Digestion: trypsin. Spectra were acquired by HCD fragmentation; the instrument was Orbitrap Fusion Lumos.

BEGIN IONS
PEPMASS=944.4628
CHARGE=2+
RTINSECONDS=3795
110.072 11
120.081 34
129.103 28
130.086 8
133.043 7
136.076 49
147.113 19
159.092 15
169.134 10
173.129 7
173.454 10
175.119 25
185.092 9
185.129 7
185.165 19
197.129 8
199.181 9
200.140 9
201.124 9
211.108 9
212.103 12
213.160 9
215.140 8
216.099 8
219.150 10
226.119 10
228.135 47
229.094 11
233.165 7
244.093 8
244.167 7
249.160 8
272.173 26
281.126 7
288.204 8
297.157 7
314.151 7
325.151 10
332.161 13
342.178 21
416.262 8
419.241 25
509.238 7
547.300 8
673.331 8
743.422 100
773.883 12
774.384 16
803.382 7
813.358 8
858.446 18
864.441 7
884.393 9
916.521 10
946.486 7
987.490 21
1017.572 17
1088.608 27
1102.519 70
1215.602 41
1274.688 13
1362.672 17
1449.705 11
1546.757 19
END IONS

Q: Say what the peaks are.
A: imm(F) 120.081, internal PV-CO 169.134, y1 175.119, internal PS 185.092, internal PV 197.129, a2 200.140, b2-NH3 211.108, internal NP 212.103, b2 228.135, internal NN 229.094, y2 272.173, internal PSF-H2O 314.151, b3-NH3 325.151, internal PSF 332.161, b3 342.178, y3 419.241, b5-NH3 509.238, y4 547.300, b6 673.331, y6 743.422, y13++ 773.883, y13++ isotope 774.384, y7 858.446, y8 987.490, y9 1102.519, y10 1215.602, y11 1362.672, y12 1449.705, y13 1546.757

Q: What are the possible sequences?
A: INNPSFIDEDPVQFPR
Match confidence: confident, 99%
Likely also present: VLGGADTWATSQTLAGAIR (2+), giving b2 213.160, y2 288.204, y4 416.262, y9 916.521, y10 1017.572, y11 1088.608, y12 1274.688